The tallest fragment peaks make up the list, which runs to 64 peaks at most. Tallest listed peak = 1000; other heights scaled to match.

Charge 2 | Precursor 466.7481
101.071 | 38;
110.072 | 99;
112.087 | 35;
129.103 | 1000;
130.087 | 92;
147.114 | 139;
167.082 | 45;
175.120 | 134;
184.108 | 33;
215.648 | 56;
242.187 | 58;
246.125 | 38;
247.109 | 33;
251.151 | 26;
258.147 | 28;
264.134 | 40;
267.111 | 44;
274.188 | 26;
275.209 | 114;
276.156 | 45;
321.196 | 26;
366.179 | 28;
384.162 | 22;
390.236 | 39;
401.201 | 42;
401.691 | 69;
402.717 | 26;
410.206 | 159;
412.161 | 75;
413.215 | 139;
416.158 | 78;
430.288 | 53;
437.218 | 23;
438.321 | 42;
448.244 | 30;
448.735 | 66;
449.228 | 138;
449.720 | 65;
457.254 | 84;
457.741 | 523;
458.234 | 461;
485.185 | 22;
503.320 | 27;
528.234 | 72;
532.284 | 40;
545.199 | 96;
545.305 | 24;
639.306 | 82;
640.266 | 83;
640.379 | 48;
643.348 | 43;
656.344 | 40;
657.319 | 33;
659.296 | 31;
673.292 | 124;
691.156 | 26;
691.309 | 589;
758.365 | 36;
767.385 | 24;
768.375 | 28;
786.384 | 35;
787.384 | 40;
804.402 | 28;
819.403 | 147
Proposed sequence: LKYDHEK (99%)
Mods: none
Elemental formula: C42H65N11O13
Calculated monoisotopic mass: 931.4763 Da
From protein: Sulfite reductase (NADPH) (DEACI_0668, A0A8S0W6P1)
Protein's organism: Acididesulfobacillus acetoxydans
Order not shown by the fragments: none
Assigned peaks: 147.114: y1; 276.156: y2; 413.215: y3; 528.234: y4; 691.309: y5; 819.403: y6; 410.206: y6^2; 242.187: b2; 786.384: b6; 129.103: y1-18; 130.087: y1-17; 258.147: y2-18; 673.292: y5-18; 401.201: y6-18^2; 401.691: y6-17^2; 768.375: b6-18; 457.741: prec-18^2; 458.234: prec-17^2; 267.111: int HE; 416.158: int YDH; 545.199: int YDHE; 110.072: H immonium

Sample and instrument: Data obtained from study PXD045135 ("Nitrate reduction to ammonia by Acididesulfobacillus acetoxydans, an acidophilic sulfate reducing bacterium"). Taxonomy: Acididesulfobacillus acetoxydans. Conditions of this sample: strain: DSM 29876; material: cells; medium: anoxic basal medium with glycerol and yeast extract; time: mid-exponential phase; treatment: sulfate as electron acceptor (20 mM sulfate). Enzyme used for proteolysis: trypsin. Tandem mass spectra were obtained on Orbitrap Exploris 480 by means of HCD fragmentation.